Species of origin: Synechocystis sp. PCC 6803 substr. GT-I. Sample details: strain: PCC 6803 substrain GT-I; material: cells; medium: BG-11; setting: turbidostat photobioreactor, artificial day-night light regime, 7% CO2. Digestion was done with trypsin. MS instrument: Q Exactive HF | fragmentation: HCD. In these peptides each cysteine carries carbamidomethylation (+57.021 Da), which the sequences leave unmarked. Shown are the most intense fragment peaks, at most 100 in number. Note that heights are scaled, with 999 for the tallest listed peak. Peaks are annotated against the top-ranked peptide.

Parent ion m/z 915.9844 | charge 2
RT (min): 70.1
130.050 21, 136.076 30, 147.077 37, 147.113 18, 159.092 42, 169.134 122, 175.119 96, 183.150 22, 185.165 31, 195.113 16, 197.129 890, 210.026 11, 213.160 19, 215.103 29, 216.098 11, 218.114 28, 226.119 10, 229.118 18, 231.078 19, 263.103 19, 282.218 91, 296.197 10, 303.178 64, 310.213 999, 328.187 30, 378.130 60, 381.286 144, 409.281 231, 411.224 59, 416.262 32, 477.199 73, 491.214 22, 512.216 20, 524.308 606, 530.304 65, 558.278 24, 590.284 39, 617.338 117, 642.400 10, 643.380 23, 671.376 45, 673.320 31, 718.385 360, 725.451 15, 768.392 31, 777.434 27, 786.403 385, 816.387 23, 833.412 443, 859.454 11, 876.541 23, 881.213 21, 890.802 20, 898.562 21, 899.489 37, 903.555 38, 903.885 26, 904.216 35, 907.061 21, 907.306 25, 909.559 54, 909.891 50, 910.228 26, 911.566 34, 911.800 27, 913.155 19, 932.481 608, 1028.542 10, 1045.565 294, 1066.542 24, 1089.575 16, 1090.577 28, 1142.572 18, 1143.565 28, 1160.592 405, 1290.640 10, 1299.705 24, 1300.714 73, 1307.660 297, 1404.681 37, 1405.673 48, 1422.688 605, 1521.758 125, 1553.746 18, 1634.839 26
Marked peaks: 169.13 (a2) | 175.12 (y1) | 185.17 (internal LV-CO) | 197.13 (b2) | 213.16 (internal LV) | 215.10 (internal VD) | 229.12 (internal DI) | 263.10 (internal DF) | 282.22 (a3) | 303.18 (y2) | 310.21 (b3) | 328.19 (internal LVD) | 378.13 (internal DFD) | 381.29 (a4) | 409.28 (b4) | 416.26 (y3) | 477.20 (internal VDFD) | 491.21 (internal DFDI) | 524.31 (b5) | 530.30 (y4) | 617.34 (y5) | 643.38 (a6) | 671.38 (b6) | 718.39 (y6) | 768.39 (b7-H2O) | 786.40 (b7) | 816.39 (y7-NH3) | 833.41 (y7) | 899.49 (b8) | 932.48 (y8) | 1028.54 (y9-NH3) | 1045.57 (y9) | 1142.57 (y10-H2O) | 1143.57 (y10-NH3) | 1160.59 (y10) | 1290.64 (y11-NH3) | 1307.66 (y11) | 1404.68 (y12-H2O) | 1405.67 (y12-NH3) | 1422.69 (y12) | 1521.76 (y13) | 1634.84 (y14)
Proposed sequence: (+26.02)-IGLVDFDIVDTSNLQR
Estimated confidence: 0.90
Other possibilities: nothing close
Theoretical neutral mass: 1829.9523 Da; Precursor error: +1.0 ppm; Backbone bonds with an ion: 14 of 15; Measured neutral mass: 1829.954 Da; Stretches of unproven order: I1-G2